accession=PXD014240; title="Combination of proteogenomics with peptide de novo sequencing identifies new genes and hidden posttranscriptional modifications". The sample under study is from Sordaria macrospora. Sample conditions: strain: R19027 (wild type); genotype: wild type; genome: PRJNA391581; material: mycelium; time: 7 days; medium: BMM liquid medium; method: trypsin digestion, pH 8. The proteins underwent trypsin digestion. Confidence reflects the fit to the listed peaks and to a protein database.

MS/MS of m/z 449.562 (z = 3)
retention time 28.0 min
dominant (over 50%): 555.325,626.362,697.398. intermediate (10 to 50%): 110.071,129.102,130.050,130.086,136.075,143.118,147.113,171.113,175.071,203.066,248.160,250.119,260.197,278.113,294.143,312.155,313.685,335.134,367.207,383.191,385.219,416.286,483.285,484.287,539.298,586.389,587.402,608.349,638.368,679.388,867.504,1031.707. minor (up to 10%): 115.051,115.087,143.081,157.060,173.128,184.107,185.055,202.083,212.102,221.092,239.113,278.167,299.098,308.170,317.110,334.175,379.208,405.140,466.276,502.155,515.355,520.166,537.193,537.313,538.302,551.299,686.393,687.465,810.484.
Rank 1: DSNYGLAAAVHTK
How sure: secure, 99%
Other contenders: n/a
Bonds covered: 11 of 12; Protein's organism: Sordaria macrospora
Matched peaks: 147.113 = y1, 248.160 = y2, 385.219 = y3, 484.287 = y4, 555.325 = y5, 278.167 = y5^2, 626.362 = y6, 313.685 = y6^2, 697.398 = y7, 810.484 = y8, 867.504 = y9, 203.066 = b2, 317.110 = b3, 537.193 = b5, 129.102 = y1-H2O, 130.086 = y1-NH3, 367.207 = y3-H2O, 184.107 = y3-H2O^2, 466.276 = y4-H2O, 537.313 = y5-H2O, 538.302 = y5-NH3, 608.349 = y6-H2O, 679.388 = y7-H2O, 185.055 = b2-H2O, 299.098 = b3-H2O, 520.166 = b5-NH3, 175.071 = a2, 115.087 = internal-AA-CO, 143.081 = internal-AA, 143.118 = internal-GL-CO, 171.113 = internal-GL, 202.083 = internal-SN, 221.092 = internal-YG, 239.113 = internal-HT, 250.119 = internal-NY-CO, 278.113 = internal-NY, 308.170 = internal-AVH, 334.175 = internal-YGL, 335.134 = internal-NYG, 379.208 = internal-AAVH, 110.071 = Imm-H, 136.075 = Imm-Y